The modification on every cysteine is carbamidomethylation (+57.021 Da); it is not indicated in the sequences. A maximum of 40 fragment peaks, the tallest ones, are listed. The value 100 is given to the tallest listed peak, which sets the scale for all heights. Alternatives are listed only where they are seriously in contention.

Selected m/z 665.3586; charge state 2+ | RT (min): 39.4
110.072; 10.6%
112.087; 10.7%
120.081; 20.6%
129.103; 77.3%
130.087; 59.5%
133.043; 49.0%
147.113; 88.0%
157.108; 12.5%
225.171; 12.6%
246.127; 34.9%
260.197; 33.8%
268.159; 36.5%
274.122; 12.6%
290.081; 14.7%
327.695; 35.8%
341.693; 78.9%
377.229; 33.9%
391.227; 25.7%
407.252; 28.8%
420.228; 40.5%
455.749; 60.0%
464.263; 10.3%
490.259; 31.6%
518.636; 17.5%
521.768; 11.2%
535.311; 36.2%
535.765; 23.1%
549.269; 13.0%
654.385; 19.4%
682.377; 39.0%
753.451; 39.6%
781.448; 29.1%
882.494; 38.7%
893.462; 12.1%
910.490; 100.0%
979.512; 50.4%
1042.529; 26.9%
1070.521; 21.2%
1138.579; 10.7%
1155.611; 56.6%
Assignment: RIHQFVECLK, very strong, 99%
Modified residues: only the fixed ones | Calculated monoisotopic mass: 1328.7023 Da | Matched intensity: 77% | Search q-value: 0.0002 | From protein: Monoacylglycerol lipase ABHD6 (Abhd6, Q8R2Y0) | Protein positions: 127-136 | Protein's organism: Mus musculus | Neutral mass: 1328.703 Da
Peak annotations: 110.072 H immonium | 112.087 R-NH3 immonium | 120.081 F immonium | 129.103 y1-H2O | 130.087 y1-NH3 | 133.043 C(cam) immonium | 147.113 y1 | 246.127 int CL-CO | 260.197 y2 | 274.122 int CL | 290.081 int EC | 341.693 b5^2 | 391.227 b6^2 | 407.252 b3 | 420.228 y3 | 455.749 b7^2 | 535.311 b4 | 535.765 b8^2 | 549.269 y4 | 654.385 a5 | 682.377 b5 | 753.451 a6 | 781.448 b6 | 882.494 a7 | 893.462 b7-NH3 | 910.490 b7 | 1042.529 a8 | 1070.521 b8

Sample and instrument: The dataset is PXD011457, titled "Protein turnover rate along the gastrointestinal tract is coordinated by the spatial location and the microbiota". Source organism: Mus musculus. Conditions of this sample: fraction: SAX fraction pH 11. Enzyme used for proteolysis: trypsin. Method used for fragmentation: HCD.